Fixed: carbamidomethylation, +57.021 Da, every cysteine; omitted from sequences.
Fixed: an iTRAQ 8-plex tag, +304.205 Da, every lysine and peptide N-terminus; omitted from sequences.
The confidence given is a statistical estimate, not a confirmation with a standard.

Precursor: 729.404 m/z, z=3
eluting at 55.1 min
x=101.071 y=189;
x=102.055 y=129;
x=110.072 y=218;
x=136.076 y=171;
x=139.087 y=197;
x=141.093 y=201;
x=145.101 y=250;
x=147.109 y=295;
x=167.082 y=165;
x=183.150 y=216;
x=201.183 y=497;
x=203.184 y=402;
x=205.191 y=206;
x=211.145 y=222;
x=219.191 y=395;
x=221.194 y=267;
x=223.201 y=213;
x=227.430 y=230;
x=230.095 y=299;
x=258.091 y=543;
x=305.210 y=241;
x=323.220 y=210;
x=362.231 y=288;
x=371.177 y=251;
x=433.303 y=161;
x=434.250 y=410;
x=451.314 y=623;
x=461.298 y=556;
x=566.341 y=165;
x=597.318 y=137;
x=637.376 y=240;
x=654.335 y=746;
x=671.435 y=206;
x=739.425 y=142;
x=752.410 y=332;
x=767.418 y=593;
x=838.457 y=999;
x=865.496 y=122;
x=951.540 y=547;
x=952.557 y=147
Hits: {"EYGIALPCLLDADK": "very strong"}
Mods: only the fixed ones
Formula: C84[13C]14H160N22[15N]2O29S
Share of listed intensity explained: 57%
Bonds covered: 11 of 13
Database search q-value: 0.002
Residues whose order the peaks leave open: P7-L9
Peak identities:
451.314 → y1
566.341 → y2
637.376 → y3
752.410 → y4
865.496 → y5
434.250 → b1
597.318 → b2
654.335 → b3
767.418 → b4
838.457 → b5
951.540 → b6
433.303 → y1-H2O
739.425 → a4
183.150 → internal LP-CO
211.145 → internal LP
230.095 → internal PC-CO
258.091 → internal PC
102.055 → immonium E
136.076 → immonium Y
305.210 → intact tag

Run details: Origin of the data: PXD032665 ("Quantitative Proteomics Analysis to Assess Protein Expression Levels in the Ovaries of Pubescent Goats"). This sample is of Capra hircus origin. Sample conditions: strain: Anhui white goat; material: ovary; itraq mix: prepubertal and pubertal ovaries. Digestion of the proteins employed trypsin. Instrument of acquisition: Q Exactive HF.